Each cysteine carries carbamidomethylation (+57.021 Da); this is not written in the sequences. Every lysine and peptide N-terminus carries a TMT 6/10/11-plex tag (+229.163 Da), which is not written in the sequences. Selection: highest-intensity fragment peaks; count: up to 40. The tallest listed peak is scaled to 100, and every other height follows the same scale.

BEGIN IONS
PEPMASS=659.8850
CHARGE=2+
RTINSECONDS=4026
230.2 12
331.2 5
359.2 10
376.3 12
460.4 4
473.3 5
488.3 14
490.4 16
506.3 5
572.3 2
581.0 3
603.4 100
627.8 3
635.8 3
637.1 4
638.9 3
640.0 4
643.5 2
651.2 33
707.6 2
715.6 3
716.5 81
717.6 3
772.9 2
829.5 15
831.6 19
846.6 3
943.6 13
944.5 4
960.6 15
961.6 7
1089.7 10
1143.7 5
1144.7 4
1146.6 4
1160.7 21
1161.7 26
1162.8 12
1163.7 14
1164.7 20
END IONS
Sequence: EEDILNK
ID confidence: 99%
PTMs: only the fixed ones; Chemical formula: C52[13C]8H101N11[15N]2O19; Monoisotopic mass: 1317.7546 Da; Mass error: +0.7 ppm; Organism: Homo sapiens; Neutral mass: 1317.755 Da
Fragment assignments: 376.3 y1; 490.4 y2; 716.5 y4; 831.6 y5; 960.6 y6; 359.2 b1; 488.3 b2; 829.5 b5; 943.6 b6; 473.3 y2-NH3; 331.2 a1; 460.4 a2; 603.4 b3 or y3; 651.2 precursor-H2O++; 717.6 y4 M+1; 944.5 b6 M+1; 961.6 y6 M+1

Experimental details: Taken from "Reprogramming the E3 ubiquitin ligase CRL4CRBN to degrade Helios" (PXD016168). Taxonomy: Homo sapiens. Conditions of this sample: run type: fraction series; strain: Jurkat; material: cells; health: T-cell acute lymphoblastic leukemia cell line; time: 4 hours; tmt channels: vehicle (DMSO) x3, ALV1 1 µM, ALV2 1 µM; fraction: 20. Enzyme used for proteolysis: trypsin. MS instrument: Orbitrap Fusion Lumos | fragmentation: CID. Expect fragment mass errors of up to 0.5 m/z.